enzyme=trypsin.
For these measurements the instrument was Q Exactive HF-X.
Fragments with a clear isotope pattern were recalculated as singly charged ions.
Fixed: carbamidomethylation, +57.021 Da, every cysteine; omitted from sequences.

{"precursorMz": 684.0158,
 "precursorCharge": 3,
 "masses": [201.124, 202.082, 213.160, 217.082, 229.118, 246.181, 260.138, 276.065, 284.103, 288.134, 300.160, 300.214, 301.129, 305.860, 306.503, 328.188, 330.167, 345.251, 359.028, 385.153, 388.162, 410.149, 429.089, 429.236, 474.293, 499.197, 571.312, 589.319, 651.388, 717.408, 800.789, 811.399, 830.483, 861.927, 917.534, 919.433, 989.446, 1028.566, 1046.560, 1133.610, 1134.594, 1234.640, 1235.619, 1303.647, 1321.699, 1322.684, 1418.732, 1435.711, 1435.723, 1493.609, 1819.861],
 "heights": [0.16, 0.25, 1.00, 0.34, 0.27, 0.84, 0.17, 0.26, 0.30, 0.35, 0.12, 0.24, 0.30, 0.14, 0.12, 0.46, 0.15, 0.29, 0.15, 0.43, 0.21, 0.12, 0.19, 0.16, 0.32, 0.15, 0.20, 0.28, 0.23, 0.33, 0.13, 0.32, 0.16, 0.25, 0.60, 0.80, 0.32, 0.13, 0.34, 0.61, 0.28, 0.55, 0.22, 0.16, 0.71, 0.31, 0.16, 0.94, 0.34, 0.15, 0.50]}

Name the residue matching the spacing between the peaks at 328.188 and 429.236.
The gap equals 101.048 and corresponds to threonine (T), which has a residue mass of 101.048.

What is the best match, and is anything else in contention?
VIDTWNSTSESLKDEVVK
Reliability: confident
Other possibilities: none close

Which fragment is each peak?
- b2, 213.160
- y2, 246.181
- y16(2+), 919.433
- y12, 1321.699
- y10, 1133.610
- y8, 917.534
- y11, 1234.640
- y16-H2O, 1819.861
- b3, 328.188
- internal TW, 288.134
- y9, 1046.560
- internal DT, 217.082
- y13, 1435.723
- y6, 717.408
- y4, 474.293
- y14(2+), 811.399
- internal WN, 301.129
- y3, 345.251
- y5, 589.319
- internal ID, 229.118
- y15(2+), 861.927
- internal NS, 202.082
- internal WNS, 388.162
- y5-H2O, 571.312
- internal TW-CO, 260.138
- internal SL, 201.124
- b4, 429.236
- y7, 830.483
- internal IDT, 330.167
- y9-H2O, 1028.566